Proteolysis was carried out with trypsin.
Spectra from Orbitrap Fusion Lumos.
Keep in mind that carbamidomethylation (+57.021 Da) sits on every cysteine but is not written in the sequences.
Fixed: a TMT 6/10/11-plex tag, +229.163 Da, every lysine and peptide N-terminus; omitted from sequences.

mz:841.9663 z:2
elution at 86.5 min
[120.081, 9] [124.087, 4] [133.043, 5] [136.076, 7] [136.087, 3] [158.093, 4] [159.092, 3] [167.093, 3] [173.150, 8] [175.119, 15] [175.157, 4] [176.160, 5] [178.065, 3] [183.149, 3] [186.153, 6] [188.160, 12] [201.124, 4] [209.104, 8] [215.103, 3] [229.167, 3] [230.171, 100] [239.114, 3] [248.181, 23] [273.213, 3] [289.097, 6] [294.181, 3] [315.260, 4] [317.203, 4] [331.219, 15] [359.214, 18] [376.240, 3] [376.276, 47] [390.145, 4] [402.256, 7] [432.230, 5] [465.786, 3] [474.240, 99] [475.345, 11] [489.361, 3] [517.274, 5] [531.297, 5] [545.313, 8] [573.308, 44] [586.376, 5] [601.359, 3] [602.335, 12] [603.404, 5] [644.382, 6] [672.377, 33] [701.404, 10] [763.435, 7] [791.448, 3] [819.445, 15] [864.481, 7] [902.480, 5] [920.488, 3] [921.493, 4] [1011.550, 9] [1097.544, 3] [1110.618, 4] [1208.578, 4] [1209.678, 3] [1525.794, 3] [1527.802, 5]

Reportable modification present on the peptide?
Nope.

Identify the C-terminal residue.
Residue: lysine (K).

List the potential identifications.
EDVVFTCQVK (confidence 99%)

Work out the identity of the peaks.
m/z 376.276: y1
m/z 475.345: y2
m/z 603.404: y3
m/z 763.435: y4
m/z 864.481: y5
m/z 1011.550: y6
m/z 1110.618: y7
m/z 1209.678: y8
m/z 359.214: b1
m/z 474.240: b2
m/z 573.308: b3
m/z 672.377: b4
m/z 819.445: b5
m/z 920.488: b6
m/z 1208.578: b8
m/z 586.376: y3-NH3
m/z 902.480: b6-H2O
m/z 331.219: a1
m/z 545.313: a3
m/z 644.382: a4
m/z 791.448: a5
m/z 215.103: internal DV
m/z 289.097: internal CQ
m/z 390.145: internal TCQ
m/z 120.081: F immonium
m/z 133.043: C(cam) immonium
m/z 230.171: tag ion
m/z 921.493: b6 13C

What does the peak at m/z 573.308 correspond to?
m/z 573.308 corresponds to b3, i.e. the first 3 residues (EDV), charge 1+.

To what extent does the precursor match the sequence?
The mass error is +3.9 ppm, as the calculated m/z is 841.9630.